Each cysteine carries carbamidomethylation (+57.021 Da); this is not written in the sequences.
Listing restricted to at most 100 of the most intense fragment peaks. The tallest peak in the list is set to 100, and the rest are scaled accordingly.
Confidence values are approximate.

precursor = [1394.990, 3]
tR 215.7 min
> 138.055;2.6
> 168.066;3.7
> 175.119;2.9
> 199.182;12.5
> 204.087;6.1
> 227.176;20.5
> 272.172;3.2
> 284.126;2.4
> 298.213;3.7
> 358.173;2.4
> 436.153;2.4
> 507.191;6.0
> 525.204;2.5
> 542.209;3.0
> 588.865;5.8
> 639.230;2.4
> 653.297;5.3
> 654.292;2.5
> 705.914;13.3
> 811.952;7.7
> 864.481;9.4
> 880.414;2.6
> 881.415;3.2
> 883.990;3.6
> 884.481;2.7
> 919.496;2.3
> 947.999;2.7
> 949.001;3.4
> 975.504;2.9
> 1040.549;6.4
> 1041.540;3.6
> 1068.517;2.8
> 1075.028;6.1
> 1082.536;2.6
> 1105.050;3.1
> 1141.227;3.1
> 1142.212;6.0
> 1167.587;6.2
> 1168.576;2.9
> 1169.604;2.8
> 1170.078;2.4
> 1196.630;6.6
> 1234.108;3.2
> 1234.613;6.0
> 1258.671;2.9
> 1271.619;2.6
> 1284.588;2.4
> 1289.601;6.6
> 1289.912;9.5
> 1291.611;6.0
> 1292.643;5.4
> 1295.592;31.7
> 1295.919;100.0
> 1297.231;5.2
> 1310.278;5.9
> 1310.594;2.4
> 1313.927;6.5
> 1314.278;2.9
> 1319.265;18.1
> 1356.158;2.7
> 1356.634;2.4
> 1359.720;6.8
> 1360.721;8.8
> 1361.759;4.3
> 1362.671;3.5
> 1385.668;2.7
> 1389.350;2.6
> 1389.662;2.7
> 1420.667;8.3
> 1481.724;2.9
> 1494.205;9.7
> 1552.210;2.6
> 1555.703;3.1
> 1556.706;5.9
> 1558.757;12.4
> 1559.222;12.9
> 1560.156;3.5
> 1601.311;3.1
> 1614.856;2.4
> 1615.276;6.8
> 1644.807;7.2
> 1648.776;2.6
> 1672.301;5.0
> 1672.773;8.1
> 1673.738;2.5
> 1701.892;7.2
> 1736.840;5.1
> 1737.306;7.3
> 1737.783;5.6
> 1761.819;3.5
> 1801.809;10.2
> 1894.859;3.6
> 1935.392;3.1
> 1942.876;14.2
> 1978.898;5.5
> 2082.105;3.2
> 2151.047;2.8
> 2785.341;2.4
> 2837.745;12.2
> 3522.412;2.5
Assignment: ILAPGEEEN[+0.9840]LEFEEDEEEGGAGAGSPDSFPARVPGTLLPR
How sure: confident, 99%
Lower-ranked matches: n/a
Modifications: deamidation on N9; Formula: C181H276N46O68; Cleavages seen: 23 of 39; Protein's organism: Homo sapiens; Order not shown by the fragments: G5-E6, L10-E11, G19-A21, G24-S25, P26-D27, S28-F29, P30-L38
Peak identities: 175.119 y1; 272.172 y2; 588.865 y11++; 705.914 y13++; 811.952 y15++; 883.990 y17++; 919.496 y18++; 947.999 y19++; 1040.549 y22++; 1105.050 y23++; 1169.604 y24++; 1234.108 y25++; 1291.611 y26++; 1356.158 y27++; 1420.667 y28++; 1494.205 y29++; 1615.276 y31++; 1672.773 y32++; 1737.306 y33++; 1801.809 y34++; 1894.859 y36++; 1295.919 y37+++; 1978.898 y38++; 227.176 b2; 298.213 b3; 199.182 a2; 284.126 internal PGE; 542.209 internal PGEEE; 1234.613 y25++ 13C

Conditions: The biological material was derived from Homo sapiens. Sample details: material: cells; extract: HLA class I bound peptides (immunoprecipitation); fraction: SCX fraction 2. Fragmentation: HCD.